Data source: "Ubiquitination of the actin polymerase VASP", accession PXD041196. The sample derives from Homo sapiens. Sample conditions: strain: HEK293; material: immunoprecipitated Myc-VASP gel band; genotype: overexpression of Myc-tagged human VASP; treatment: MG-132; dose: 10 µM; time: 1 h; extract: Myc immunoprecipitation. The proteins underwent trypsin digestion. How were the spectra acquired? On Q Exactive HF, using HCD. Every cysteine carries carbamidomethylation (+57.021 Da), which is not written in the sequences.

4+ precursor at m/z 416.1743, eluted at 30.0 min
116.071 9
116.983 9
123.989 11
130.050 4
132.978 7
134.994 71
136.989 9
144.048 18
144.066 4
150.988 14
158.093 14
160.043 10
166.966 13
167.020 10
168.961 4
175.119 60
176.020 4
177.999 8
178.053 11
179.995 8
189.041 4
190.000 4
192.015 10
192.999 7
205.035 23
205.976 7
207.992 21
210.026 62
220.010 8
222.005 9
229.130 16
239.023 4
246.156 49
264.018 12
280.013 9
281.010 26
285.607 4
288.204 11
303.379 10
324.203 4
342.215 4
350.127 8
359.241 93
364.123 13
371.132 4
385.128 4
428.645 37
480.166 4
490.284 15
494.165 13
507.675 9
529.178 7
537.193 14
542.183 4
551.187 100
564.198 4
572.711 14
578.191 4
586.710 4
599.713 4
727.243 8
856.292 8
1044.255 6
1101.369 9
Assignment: SGGGGLMEEMNAMLAR, carrying a calcium ion in place of two protons (+37.947 Da) at an undetermined site
Estimated probability: 40%
Ion assignments:
116.071 9 ?
116.983 9 ?
123.989 11 ?
130.050 4 ?
132.978 7 ?
134.994 71 ?
136.989 9 ?
144.048 18 ?
144.066 4 ?
150.988 14 ?
158.093 14 y(1)-NH3
160.043 10 ?
166.966 13 ?
167.020 10 ?
168.961 4 ?
175.119 60 y(1)
176.020 4 ?
177.999 8 ?
178.053 11 ?
179.995 8 ?
189.041 4 ?
190.000 4 ?
192.015 10 ?
192.999 7 ?
205.035 23 ?
205.976 7 ?
207.992 21 ?
210.026 62 ?
220.010 8 ?
222.005 9 ?
229.130 16 y(2)-NH3
239.023 4 ?
246.156 49 y(2)
264.018 12 ?
280.013 9 ?
281.010 26 ?
285.607 4 ?
288.204 11 ?
303.379 10 ?
324.203 4 ?
342.215 4 y(3)-NH3
350.127 8 ?
359.241 93 y(3)
364.123 13 ?
371.132 4 ?
385.128 4 ?
428.645 37 ?
480.166 4 ?
490.284 15 y(4)
494.165 13 ?
507.675 9 ?
529.178 7 ?
537.193 14 ?
542.183 4 ?
551.187 100 ?
564.198 4 ?
572.711 14 ?
578.191 4 ?
586.710 4 ?
599.713 4 ?
727.243 8 b(8)
856.292 8 b(9)
1044.255 6 ?
1101.369 9 b(11)